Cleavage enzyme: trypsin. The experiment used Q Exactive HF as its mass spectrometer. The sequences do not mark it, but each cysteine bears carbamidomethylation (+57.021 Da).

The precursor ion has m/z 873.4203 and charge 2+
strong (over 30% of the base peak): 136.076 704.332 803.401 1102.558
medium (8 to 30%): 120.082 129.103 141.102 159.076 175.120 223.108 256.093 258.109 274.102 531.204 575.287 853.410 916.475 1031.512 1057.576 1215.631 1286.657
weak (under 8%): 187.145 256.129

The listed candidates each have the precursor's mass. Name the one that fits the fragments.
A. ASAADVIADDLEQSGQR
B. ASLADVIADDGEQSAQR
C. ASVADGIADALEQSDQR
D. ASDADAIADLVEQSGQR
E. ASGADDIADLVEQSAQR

Choice D (ASDADAIADLVEQSGQR). Looking at matched b and y ions, we get 4 for A, 2 for B, 2 for C, 12 for D and 2 for E.

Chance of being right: 0.99
Peak labels: b2+ 159.076, y1+ 175.120, b3-H2O+ 256.093, int. EQ 258.109, b3+ 274.102, b6+ 531.204, y5+ 575.287, y6+ 704.332, y7+ 803.401, y8+ 916.475, y9+ 1031.512, y10+ 1102.558, y11+ 1215.631, y12+ 1286.657